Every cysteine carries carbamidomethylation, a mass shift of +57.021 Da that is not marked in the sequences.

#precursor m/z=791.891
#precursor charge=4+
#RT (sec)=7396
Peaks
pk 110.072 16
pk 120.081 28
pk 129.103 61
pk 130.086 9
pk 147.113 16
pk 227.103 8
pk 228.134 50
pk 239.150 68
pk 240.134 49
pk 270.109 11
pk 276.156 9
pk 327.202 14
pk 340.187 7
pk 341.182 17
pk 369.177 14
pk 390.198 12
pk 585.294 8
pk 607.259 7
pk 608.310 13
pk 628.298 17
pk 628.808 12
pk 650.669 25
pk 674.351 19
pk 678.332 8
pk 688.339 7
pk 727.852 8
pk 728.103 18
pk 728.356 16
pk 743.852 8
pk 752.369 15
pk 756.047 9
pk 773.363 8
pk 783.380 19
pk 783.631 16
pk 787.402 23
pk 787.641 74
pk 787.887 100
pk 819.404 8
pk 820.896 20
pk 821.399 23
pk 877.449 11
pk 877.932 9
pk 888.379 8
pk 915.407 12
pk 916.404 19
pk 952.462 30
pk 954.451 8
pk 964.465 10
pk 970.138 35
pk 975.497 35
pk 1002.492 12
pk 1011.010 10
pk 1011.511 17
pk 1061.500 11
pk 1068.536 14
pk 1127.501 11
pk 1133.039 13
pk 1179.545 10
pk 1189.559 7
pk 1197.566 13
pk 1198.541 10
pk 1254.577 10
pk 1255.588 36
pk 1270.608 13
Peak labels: y1 +K 147.113 | y2 +E 276.156 | y3 +N 390.198 | y9 1002.492 | y12++ +EMI 688.339 | y13++ +Q 752.369 | y14++ +H 820.896 | y15++ +I 877.449 | y15+++ 585.294 | y17++ +PV 975.497 | y17+++ 650.669 | y18++ +A 1011.010 | y18+++ 674.351 | y19++ +D 1068.536 | y20++ +E 1133.039 | y22++ +FQ 1270.608 | y26+++ 970.138 | y26++++ 727.852 | y1-H2O 129.103 | y1-NH3 130.086 | y13-NH3++ 743.852 | b2-H2O 239.150 | b2-NH3 240.134 | b2-H2O++ 120.081 | b6-NH3 608.310 | b10-NH3 1127.501 | b11-H2O 1197.566 | b11-NH3 1198.541 | precursor-H2O++++ 787.402 | precursor-NH3++++ 787.641 | internal IGG 228.134 | internal PDG 270.109 | internal KPD 341.182 | internal PDGV 369.177 | immonium H 110.072 | y26++++ M+1 728.103 | y26++++ M+2 728.356 | precursor-NH3++++ M+1 787.887 | y14++ M+1 821.399 | y18++ M+1 1011.511
Sequence: QKPDGVFQEDAPVIHQEMIGGLRNN[+0.9840]NEK (confidence 50%); alternatively QKPDGVFQEDAPVIHQEMIGGLRN[+0.9840]NNEK (confidence 40%); alternatively QKPDGVFQEDAPVIHQEMIGGLRNNN[+0.9840]EK (confidence 5%)
The doubt is over which residue is modified.
Protein: Complement C3 (C3, P01024) | Position in protein: 1112-1139 | Neutral mass: 3163.535 Da

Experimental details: The sample was prepared from Homo sapiens. Sample conditions: method: Q Exactive, LC-MS/MS. The digest was prepared with trypsin. Dissociation method: HCD.